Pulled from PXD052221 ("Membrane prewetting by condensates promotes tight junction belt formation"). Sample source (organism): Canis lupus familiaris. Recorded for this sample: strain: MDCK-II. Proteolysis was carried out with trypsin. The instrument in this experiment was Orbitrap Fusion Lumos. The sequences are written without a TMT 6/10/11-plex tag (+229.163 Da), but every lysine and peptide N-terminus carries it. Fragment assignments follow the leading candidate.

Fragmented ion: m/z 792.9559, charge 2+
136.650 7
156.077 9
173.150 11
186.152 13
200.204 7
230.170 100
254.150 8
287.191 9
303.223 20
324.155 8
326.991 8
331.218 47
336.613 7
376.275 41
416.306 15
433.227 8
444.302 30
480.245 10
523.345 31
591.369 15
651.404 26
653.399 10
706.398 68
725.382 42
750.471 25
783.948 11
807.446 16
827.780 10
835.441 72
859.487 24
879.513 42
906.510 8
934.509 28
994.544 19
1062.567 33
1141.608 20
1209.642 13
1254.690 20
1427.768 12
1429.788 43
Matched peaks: 376.275 -> y1 +K, 523.345 -> y2 +F, 651.404 -> y3 +Q, 750.471 -> y4 +V, 879.513 -> y5 +E, 994.544 -> y6 +D, 1141.608 -> y7 +F, 1254.690 -> y8 +L, 331.218 -> b1 +T, 444.302 -> b2 +L, 591.369 -> b3 +F, 706.398 -> b4 +D, 835.441 -> b5 +E, 934.509 -> b6 +V, 1062.567 -> b7 +Q, 1209.642 -> b8 +F, 303.223 -> a1, 416.306 -> a2, 807.446 -> a5, 906.510 -> a6, 783.948 -> precursor-H2O(2+), 230.170 -> tag ion
Best match: TLFDEVQFK (confident)
Modifications: only the fixed ones
Calculated monoisotopic mass: 1583.8965 Da
Mass error: +0.5 ppm
Matched intensity: 74%
Cleavages seen: 8 of 8
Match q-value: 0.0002
Protein: Nesprin-1 (SYNE1, A0A8C0SWQ7)
Residues: 7603-7611